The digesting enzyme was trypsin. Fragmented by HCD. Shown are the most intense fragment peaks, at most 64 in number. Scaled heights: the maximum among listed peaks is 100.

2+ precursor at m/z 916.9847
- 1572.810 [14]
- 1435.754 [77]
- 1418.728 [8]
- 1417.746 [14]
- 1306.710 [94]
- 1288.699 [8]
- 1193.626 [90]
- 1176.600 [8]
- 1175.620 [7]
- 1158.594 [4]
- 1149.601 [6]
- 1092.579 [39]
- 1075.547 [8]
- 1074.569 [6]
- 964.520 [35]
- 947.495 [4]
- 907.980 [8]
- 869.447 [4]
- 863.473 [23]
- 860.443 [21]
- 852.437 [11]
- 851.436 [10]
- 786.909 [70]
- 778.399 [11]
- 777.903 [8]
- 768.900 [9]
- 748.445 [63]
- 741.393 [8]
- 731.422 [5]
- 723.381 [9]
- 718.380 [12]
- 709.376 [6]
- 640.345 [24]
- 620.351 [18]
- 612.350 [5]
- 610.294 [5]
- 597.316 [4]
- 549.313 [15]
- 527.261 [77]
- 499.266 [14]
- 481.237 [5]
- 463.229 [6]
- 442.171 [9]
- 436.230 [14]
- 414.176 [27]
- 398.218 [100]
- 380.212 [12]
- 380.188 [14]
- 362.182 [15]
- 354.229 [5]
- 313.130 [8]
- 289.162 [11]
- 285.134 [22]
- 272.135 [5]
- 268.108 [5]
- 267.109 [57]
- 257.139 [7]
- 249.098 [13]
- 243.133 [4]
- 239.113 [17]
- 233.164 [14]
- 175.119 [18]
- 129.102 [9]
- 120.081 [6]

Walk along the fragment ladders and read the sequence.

Given a precursor m/z of 916.9847 and a charge of 2+, the neutral mass equals 1831.955 Da.

The y series goes from the C-terminus, and its starting value is water plus a proton (19.018):
y1 175.119: +156.101 = R
y2 289.162: +114.043 = N
y3 436.230: +147.068 = F
y4 549.313: +113.083 = L/I
y5 620.351: +71.038 = A
y6 748.445: +128.094 = K
y7 863.473: +115.028 = D
y8 964.520: +101.047 = T
y9 1092.579: +128.059 = Q
y10 1193.626: +101.047 = T
y11 1306.710: +113.084 = L/I
y12 1435.754: +129.044 = E
y13 1572.810: +137.056 = H
Difference between MH+ and the last y ion: 260.15 = a gap that may be F + L/I (this step gives no order)

The b series goes from the N-terminus, and its starting value is a proton (1.007):
b(n) 398.218: +397.211 = an open gap
b(n) 527.261: +129.043 = E
b(n) 640.345: +113.084 = L/I
b(n) 741.393: +101.048 = T
b(n) 869.447: +128.054 = Q

Reading, N- to C-terminus: (260.15 Da)HELTQTDKALFNR (unresolved stretches are given as masses). Read L as L or I.

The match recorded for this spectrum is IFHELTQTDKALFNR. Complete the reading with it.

IF weighs 260.152, for the gap of 260.15.
The peptide's calculated mass is 1831.958 Da.

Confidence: very high, 99%
Peak annotations: imm(F) at 120.081; y1 at 175.119; a2 at 233.164; HE-CO internal at 239.113; EL internal at 243.133; HE-H2O internal at 249.098; FH-CO internal at 257.139; HE internal at 267.109; y2-NH3 at 272.135; FH internal at 285.134; y2 at 289.162; b3 at 398.218; FHE internal at 414.176; y3 at 436.230; HELT internal at 481.237; a4 at 499.266; b4 at 527.261; y4 at 549.313; y10++ at 597.316; a5 at 612.350; y5 at 620.351; b5 at 640.345; y12-H2O++ at 709.376; y12++ at 718.380; b6-H2O at 723.381; y6-NH3 at 731.422; b6 at 741.393; y6 at 748.445; y13-H2O++ at 777.903; y13-NH3++ at 778.399; y13++ at 786.909; b7-H2O at 851.436; y14++ at 860.443; y7 at 863.473; b7 at 869.447; parent-H2O++ at 907.980; y8-NH3 at 947.495; y8 at 964.520; y9-H2O at 1074.569; y9-NH3 at 1075.547; y9 at 1092.579; y10-H2O at 1175.620; y10-NH3 at 1176.600; y10 at 1193.626; y11-H2O at 1288.699; y11 at 1306.710; y12-H2O at 1417.746; y12-NH3 at 1418.728; y12 at 1435.754; y13 at 1572.810